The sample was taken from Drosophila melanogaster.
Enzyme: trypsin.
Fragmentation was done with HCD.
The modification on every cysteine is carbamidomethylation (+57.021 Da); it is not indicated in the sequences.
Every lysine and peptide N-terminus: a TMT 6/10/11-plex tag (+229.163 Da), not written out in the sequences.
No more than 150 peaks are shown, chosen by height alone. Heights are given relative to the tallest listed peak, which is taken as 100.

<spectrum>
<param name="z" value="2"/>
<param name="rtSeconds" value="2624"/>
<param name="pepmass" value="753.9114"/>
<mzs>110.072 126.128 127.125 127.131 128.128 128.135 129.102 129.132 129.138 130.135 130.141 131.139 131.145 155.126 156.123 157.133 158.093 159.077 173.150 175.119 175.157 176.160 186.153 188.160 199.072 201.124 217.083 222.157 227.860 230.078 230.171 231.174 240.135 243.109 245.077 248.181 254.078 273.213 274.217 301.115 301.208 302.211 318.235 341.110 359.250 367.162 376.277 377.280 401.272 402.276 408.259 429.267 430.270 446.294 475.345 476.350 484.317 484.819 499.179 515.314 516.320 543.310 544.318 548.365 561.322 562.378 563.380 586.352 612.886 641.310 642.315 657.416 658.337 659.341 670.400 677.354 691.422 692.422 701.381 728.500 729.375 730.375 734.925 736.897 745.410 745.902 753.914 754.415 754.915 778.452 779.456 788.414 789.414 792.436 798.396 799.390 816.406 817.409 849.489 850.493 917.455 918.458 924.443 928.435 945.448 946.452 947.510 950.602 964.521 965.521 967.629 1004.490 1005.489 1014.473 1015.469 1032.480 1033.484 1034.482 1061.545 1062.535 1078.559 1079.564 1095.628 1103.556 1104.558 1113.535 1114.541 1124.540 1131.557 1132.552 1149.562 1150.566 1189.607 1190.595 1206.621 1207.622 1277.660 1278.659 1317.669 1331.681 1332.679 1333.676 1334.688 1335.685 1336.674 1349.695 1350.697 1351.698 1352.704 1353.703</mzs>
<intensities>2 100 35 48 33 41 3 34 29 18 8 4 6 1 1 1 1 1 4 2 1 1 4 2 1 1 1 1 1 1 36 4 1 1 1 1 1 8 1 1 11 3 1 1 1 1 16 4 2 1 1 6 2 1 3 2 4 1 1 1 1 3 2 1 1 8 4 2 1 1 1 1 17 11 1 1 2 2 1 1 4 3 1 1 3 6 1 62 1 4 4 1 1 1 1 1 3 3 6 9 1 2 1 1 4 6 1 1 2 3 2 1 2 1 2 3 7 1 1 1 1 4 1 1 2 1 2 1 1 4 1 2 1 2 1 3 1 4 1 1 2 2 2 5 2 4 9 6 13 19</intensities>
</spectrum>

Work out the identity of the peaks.
y1 = 376.277; y2 = 475.345; y3 = 562.378; y4 = 691.422; y5 = 778.452; y6 = 849.489; y7 = 964.521; y8 = 1078.559; y9 = 1206.621; b1 = 301.208; b2 = 429.267; b3 = 543.310; b4 = 658.337; b5 = 729.375; b6 = 816.406; b7 = 945.448; b8 = 1032.480; b9 = 1131.557; y1-NH3 = 359.250; b4-NH3 = 641.310; b6-H2O = 798.396; b8-H2O = 1014.473; b9-H2O = 1113.535; a1 = 273.213; a2 = 401.272; a3 = 515.314; a5 = 701.381; a6 = 788.414; a7 = 917.455; a8 = 1004.490; a9 = 1103.556; prec²⁺ = 753.914; int. NDA = 301.115; whole tag = 230.171; reporter ion = 126.128; reporter ion = 127.125; reporter ion = 127.131; reporter ion = 128.128; reporter ion = 128.135; reporter ion = 129.132; reporter ion = 129.138; reporter ion = 130.135; reporter ion = 130.141; reporter ion = 131.139; reporter ion = 131.145; whole tag isotope = 231.174; a1 isotope = 274.217; b1 isotope = 302.211; y1 isotope = 377.280; a2 isotope = 402.276; b2 isotope = 430.270; y2 isotope = 476.350; a3 isotope = 516.320; b3 isotope = 544.318; y3 isotope = 563.380; b4 isotope = 659.341; y4 isotope = 692.422; b5 isotope = 730.375

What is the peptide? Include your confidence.
AQNDASESVK
Posterior probability: 99%